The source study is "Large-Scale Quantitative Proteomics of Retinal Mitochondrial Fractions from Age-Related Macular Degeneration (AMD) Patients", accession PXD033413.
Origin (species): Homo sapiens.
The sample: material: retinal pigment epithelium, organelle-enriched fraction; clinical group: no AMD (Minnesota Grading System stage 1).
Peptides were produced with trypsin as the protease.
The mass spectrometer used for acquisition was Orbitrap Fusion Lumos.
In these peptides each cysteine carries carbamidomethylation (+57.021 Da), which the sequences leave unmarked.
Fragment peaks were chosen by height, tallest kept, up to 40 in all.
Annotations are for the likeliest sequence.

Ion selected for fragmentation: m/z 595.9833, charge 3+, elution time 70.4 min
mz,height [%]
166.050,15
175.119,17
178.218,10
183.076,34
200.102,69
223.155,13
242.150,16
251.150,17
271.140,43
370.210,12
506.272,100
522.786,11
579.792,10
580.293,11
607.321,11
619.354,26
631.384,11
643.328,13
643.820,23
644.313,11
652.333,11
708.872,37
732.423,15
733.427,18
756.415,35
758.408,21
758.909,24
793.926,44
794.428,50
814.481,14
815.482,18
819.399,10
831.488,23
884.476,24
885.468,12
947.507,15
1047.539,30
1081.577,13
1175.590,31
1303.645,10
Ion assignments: y1 +R 175.119 | y4 +PSF 506.272 | y5 +L 619.354 | y6 +H 756.415 | y7 +Q 884.476 | y8 +Y 1047.539 | y9 +Q 1175.590 | y10 +Q 1303.645 | y10²⁺ 652.333 | y11²⁺ +L 708.872 | y12²⁺ +V 758.408 | y13²⁺ +A 793.926 | b2 +AQ 200.102 | b3 +A 271.140 | b4 +V 370.210 | y9-NH3²⁺ 579.792 | y10-H2O²⁺ 643.328 | y10-NH3²⁺ 643.820 | b2-NH3 183.076 | internal-HL-CO 223.155 | internal-LQ 242.150 | internal-HL 251.150 | y9-NH3²⁺ 13C 580.293 | y12²⁺ 13C 758.909 | y13²⁺ 13C 794.428
Top candidate: AQAVLQQYQHLPSFR
Est. probability: 99%
Close rivals: none
Molecular formula: C81H124N24O22 | Bond coverage: 11 of 14 | Source protein: Vacuolar protein sorting-associated protein 51 homolog (VPS51, Q9UID3) | Position in protein: 206-220 | Precursor neutral mass: 1784.928 Da